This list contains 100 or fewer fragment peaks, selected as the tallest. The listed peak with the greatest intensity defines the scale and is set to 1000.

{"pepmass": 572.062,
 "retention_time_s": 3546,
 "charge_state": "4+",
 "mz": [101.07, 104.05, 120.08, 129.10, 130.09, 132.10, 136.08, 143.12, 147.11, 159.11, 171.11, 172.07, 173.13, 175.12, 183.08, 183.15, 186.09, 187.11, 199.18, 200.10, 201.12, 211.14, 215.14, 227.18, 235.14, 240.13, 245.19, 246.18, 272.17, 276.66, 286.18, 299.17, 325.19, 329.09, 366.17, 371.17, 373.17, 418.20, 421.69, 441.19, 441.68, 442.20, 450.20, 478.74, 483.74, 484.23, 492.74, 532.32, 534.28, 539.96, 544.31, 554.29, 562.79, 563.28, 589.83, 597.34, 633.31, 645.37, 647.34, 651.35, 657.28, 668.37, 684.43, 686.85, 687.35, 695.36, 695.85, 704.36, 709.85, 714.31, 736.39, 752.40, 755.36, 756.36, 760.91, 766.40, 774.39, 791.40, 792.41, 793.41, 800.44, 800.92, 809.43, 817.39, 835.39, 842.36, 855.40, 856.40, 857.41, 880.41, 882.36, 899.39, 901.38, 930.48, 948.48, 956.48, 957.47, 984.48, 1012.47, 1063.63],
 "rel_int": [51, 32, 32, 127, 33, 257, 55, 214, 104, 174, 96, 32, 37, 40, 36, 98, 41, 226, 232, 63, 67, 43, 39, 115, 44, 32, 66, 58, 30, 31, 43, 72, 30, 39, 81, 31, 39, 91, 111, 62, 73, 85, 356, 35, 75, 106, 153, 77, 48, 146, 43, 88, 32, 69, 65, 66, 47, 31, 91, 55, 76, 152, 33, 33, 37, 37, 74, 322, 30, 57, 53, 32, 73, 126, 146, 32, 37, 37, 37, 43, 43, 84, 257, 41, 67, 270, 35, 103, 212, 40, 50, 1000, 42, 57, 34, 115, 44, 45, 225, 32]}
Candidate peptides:
  IIAQGNAPLNDDGTFIRDKVK, 0.99
Chemical formula: C100H165N29O32
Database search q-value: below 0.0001
From protein: DNA-directed RNA polymerase subunit beta (rpoB, A0A4Q5HJ40)
Species: Bacteroides intestinalis
Measured neutral mass: 2284.219 Da
Peak identities:
y1: 147.11
y2: 246.18
y9: 1063.63
y10++: 589.83
y11++: 647.34
y12++: 704.36
y13++: 760.91
y14++: 809.43
y14+++: 539.96
y17++: 930.48
b2: 227.18
b6: 597.34
b7: 668.37
b18++: 956.48
y1-H2O: 129.10
y1-NH3: 130.09
y12-H2O++: 695.36
y12-NH3++: 695.85
y13-NH3++: 752.40
y14-NH3++: 800.92
b7-NH3: 651.35
a2: 199.18
internal-PLN: 325.19
internal-AQGN: 371.17
Imm-Q: 101.07
Imm-F: 120.08
Likely also present: VAHAMM[+15.9949]GQGII (2+), giving y1 132.10, b2 171.11, y2 245.19, b6 657.28, b7 714.31, b8 842.36, b9 899.39, b10 1012.47

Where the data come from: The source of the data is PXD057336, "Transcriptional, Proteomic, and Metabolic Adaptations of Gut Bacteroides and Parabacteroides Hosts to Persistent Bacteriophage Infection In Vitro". The digestion used trypsin. Run on Orbitrap Exploris 480, fragmented with HCD.